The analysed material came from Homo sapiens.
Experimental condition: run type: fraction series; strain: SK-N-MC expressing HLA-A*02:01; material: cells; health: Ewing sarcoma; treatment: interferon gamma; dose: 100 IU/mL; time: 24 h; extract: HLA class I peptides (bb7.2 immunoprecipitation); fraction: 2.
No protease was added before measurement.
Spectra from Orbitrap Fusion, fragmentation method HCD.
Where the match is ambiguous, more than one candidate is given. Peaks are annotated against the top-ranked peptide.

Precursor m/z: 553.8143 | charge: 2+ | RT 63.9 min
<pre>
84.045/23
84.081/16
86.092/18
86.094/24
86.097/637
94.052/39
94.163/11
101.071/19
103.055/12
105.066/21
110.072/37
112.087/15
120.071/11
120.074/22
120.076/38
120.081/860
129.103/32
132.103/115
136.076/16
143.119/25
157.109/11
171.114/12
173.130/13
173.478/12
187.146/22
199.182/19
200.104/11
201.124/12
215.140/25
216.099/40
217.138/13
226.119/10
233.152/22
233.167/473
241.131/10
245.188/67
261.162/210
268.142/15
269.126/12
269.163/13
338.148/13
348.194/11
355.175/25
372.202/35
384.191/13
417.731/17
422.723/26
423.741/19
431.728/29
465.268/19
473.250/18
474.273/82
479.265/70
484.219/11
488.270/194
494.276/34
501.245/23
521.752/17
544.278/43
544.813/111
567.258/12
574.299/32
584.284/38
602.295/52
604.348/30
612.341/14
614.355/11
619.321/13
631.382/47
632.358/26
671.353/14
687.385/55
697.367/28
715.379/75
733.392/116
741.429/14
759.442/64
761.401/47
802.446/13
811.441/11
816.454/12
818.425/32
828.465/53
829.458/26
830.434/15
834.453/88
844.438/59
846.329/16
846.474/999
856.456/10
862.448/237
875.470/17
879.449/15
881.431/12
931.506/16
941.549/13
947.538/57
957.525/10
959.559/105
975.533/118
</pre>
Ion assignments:
- 132.10: y(1) +L
- 245.19: y(2) +L
- 631.38: y(5) +RET
- 759.44: y(6) +Q
- 846.47: y(7) +S
- 423.74: y(7)(2+)
- 959.56: y(8) +L
- 261.16: b(2) +FL
- 348.19: b(3) +S
- 632.36: b(5) +QR
- 761.40: b(6) +E
- 862.45: b(7) +T
- 431.73: b(7)(2+)
- 975.53: b(8) +L
- 488.27: b(8)(2+)
- 614.36: y(5)-NH3
- 741.43: y(6)-H2O
- 828.47: y(7)-H2O
- 941.55: y(8)-H2O
- 372.20: b(6)-H2O(2+)
- 844.44: b(7)-H2O
- 422.72: b(7)-H2O(2+)
- 957.53: b(8)-H2O
- 479.27: b(8)-H2O(2+)
- 233.17: a(2)
- 834.45: a(7)
- 947.54: a(8)
- 544.81: prec-H2O(2+)
- 173.13: int. LS-CO
- 187.15: int. TL-CO
- 201.12: int. LS
- 215.14: int. TL
- 216.10: int. SQ
- 501.25: int. SQRE
- 84.05: imm. E-H2O
- 86.10: imm. L/I
- 101.07: imm. Q
- 112.09: imm. R-NH3
- 120.08: imm. F
ID: FLSQRETLL
ID confidence: 0.99
Chemical formula: C50H83N13O15
Mass error: +0.8 ppm
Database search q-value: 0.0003
Protein match: Cell cycle progression protein 1 (CCPG1, Q9ULG6)
Location: 368-376
Species: Homo sapiens
Precursor neutral mass: 1105.614 Da
Residues the ladder does not order: none